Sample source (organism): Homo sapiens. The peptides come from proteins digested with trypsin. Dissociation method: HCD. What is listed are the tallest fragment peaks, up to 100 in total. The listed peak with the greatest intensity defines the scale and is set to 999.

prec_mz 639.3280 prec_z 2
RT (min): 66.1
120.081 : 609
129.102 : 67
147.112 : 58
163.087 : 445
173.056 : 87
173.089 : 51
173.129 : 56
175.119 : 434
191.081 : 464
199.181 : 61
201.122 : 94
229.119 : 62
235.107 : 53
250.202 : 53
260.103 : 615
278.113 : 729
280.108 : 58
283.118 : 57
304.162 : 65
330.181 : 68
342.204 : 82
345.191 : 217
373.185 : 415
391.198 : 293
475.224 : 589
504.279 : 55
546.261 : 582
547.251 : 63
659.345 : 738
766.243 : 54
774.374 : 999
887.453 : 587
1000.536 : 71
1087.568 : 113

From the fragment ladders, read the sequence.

A neutral mass of 1276.641 Da follows from the precursor at m/z 639.3280 with charge 2+.

y-ion ladder, read starting at the C-terminus, from H2O plus a proton (19.018):
y1 175.119: +156.101 = R
y2 304.162: +129.043 = E
y4 475.224: +171.062 = a gap, perhaps G + N
y5 546.261: +71.037 = A
y6 659.345: +113.084 = L/I
y7 774.374: +115.029 = D
y8 887.453: +113.079 = L/I
y9 1000.536: +113.083 = L/I
y10 1087.568: +87.032 = S
Spacing between the final y ion and MH+: 190.08 = F with the terminal +43.01

b ions read from the N-terminal end; the starting point is a proton (1.007):
b1 191.081: +190.074 = F with the terminal +43.01
b2 278.113: +87.032 = S
b3 391.198: +113.085 = L/I
b4 504.279: +113.081 = L/I

What the steps support is [Carbamyl]-FSLLDLA[gap 171.062]ER; they leave the rest open. Any L could be I.

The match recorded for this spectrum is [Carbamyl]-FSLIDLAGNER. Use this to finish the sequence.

171.062: GN, 171.064 by calculation
Calculated mass 1276.641 Da; observed 1276.641 Da.

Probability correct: 99%
Matched peaks:
mz,ion
774.374,y7
659.345,y6
278.113,b2
260.103,b2-H2O
120.081,F immonium
475.224,y4
887.453,y8
546.261,y5
191.081,b1
163.087,a1
175.119,y1
373.185,b3-H2O
391.198,b3
1087.568,y10
201.122,internal SL
342.204,internal LID
1000.536,y9
330.181,y6++
304.162,y2
229.119,internal ID
173.129,internal SL-CO
504.279,b4